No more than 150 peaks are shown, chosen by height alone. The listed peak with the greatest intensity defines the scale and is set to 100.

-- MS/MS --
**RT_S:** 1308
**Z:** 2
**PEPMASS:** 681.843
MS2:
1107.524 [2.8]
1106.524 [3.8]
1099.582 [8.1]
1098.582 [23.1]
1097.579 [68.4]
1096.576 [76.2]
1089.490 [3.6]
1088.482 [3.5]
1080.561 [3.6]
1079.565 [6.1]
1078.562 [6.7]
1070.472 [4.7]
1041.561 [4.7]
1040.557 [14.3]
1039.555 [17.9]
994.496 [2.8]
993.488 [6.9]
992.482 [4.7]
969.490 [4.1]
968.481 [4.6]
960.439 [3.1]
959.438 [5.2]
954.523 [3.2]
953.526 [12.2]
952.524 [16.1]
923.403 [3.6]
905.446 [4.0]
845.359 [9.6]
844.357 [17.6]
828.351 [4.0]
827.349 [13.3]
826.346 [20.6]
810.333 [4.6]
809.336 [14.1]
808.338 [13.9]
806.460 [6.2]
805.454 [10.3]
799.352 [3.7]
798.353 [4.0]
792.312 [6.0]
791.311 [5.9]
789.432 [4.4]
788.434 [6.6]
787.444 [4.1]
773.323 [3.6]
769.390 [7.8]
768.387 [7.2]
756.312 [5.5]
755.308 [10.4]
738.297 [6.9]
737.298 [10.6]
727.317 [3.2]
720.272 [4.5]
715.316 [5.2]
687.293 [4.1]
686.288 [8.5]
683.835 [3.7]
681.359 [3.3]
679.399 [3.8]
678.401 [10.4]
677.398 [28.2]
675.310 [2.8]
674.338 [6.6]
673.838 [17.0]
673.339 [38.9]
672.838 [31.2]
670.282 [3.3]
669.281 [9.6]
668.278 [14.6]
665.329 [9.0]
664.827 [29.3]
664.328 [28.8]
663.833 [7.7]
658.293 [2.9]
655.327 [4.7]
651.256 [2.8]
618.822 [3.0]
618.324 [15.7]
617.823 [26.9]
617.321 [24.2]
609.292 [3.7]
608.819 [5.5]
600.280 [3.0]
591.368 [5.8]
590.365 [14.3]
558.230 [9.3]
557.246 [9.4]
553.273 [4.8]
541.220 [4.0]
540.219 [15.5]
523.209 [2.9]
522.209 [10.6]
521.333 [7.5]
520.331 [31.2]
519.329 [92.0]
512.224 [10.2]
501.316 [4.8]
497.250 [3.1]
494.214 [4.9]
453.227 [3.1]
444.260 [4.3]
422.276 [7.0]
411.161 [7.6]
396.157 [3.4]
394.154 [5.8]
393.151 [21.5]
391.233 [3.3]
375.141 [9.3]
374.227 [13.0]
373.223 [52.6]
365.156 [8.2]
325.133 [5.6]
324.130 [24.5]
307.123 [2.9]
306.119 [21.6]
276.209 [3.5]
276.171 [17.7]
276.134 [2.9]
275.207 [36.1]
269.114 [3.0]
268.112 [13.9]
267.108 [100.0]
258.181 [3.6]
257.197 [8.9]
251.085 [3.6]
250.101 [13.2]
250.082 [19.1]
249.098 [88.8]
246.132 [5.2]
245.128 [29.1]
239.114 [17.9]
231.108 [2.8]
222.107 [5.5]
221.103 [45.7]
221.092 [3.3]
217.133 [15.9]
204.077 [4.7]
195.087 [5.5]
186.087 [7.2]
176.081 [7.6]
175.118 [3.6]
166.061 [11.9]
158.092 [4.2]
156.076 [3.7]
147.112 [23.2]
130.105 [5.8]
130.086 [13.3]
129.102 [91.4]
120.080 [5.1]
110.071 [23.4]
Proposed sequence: EHGSFQSAPFKK
Posterior probability: 0.99
Share of listed intensity explained: 78% | Order not fixed by the main ion series: none
Labelled peaks:
147.112  y1+
275.207  y2+
422.276  y3+
519.329  y4+
590.365  y5+
677.398  y6+
805.454  y7+
952.524  y8+
1039.555  y9+
1096.576  y10+
617.321  y11++
267.108  b2+
324.130  b3+
411.161  b4+
558.230  b5+
686.288  b6+
773.323  b7+
844.357  b8+
1088.482  b10+
129.102  y1-H2O+
130.086  y1-NH3+
257.197  y2-H2O+
258.181  y2-NH3+
501.316  y4-H2O+
787.444  y7-H2O+
788.434  y7-NH3+
1078.562  y10-H2O+
249.098  b2-H2O+
306.119  b3-H2O+
393.151  b4-H2O+
540.219  b5-H2O+
668.278  b6-H2O+
755.308  b7-H2O+
826.346  b8-H2O+
923.403  b9-H2O+
1070.472  b10-H2O+
600.280  b11-NH3++
239.114  a2+
658.293  a6+
672.838  parent-H2O++
195.087  internal HG
217.133  internal PF-CO
245.128  internal PF
276.134  internal FQ
276.171  internal FK
373.223  internal PFK
444.260  internal APFK
110.071  imm(H)
120.080  imm(F)
130.105  y1-H2O+ isotope
246.132  internal PF isotope
250.101  b2-H2O+ isotope
268.112  b2+ isotope
269.114  b2+ 2nd isotope
276.209  y2+ isotope
307.123  b3-H2O+ isotope
325.133  b3+ isotope
374.227  internal PFK isotope
394.154  b4-H2O+ isotope
520.331  y4+ isotope
521.333  y4+ 2nd isotope
541.220  b5-H2O+ isotope
591.368  y5+ isotope
617.823  y11++ isotope
618.324  y11++ 2nd isotope
618.822  y11++ 3rd isotope
669.281  b6-H2O+ isotope
670.282  b6-H2O+ 2nd isotope
673.339  parent-H2O++ isotope
673.838  parent-H2O++ 2nd isotope
674.338  parent-H2O++ 3rd isotope
678.401  y6+ isotope
679.399  y6+ 2nd isotope
687.293  b6+ isotope
756.312  b7-H2O+ isotope
789.432  y7-NH3+ isotope
806.460  y7+ isotope
827.349  b8-H2O+ isotope
828.351  b8-H2O+ 2nd isotope
845.359  b8+ isotope
953.526  y8+ isotope
954.523  y8+ 2nd isotope
1040.557  y9+ isotope
1041.561  y9+ 2nd isotope
1079.565  y10-H2O+ isotope
1080.561  y10-H2O+ 2nd isotope
1089.490  b10+ isotope
1097.579  y10+ isotope
1098.582  y10+ 2nd isotope
1099.582  y10+ 3rd isotope

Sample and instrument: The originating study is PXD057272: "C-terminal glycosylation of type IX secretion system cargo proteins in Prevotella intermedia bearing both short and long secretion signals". Sample: Prevotella intermedia ATCC 25611 = DSM 20706. Recorded for this sample: strain: ATCC 25611; medium: brain-heart infusion and tryptic soy broth with hemin, vitamin K and cysteine; time: 24 h growth. Protease for the digest: trypsin. The measurements were made on Orbitrap Fusion Lumos.